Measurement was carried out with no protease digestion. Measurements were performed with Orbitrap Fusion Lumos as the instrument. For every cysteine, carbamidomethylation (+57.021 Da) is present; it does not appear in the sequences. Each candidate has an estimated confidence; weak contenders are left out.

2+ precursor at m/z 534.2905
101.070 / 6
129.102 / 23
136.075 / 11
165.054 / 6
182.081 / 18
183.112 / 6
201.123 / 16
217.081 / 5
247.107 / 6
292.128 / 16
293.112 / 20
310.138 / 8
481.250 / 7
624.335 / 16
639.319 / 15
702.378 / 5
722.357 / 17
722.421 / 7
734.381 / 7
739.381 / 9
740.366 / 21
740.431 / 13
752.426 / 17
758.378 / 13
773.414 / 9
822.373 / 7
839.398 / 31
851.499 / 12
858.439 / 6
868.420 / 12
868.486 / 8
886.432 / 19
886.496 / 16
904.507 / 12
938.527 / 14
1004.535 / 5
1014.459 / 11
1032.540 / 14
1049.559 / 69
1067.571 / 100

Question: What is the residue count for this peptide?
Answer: The peptide has 9 residues.

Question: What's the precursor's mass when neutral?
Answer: Take the m/z, subtract 1.00728, multiply what remains by 2, and you get 1066.566 Da.

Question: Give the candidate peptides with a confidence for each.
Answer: ESVKSKVQY
Confidence in the match: 0.99
Runners-up: none close

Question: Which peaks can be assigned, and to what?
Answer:
  101.070 immonium Q
  136.075 immonium Y
  182.081 y1
  217.081 b2
  292.128 y2-18
  293.112 y2-17
  310.138 y2
  624.335 y5
  740.431 b7-18
  752.426 y6
  851.499 y7
  868.486 b8-18
  886.496 b8
  938.527 y8
  1067.571 p

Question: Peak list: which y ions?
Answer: y1, y2, y5, y6, y7 and y8.

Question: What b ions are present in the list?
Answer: b2 and b8.

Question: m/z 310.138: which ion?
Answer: The peak at m/z 310.138 comes from y2, that is, the last 2 residues (QY), charge 1+.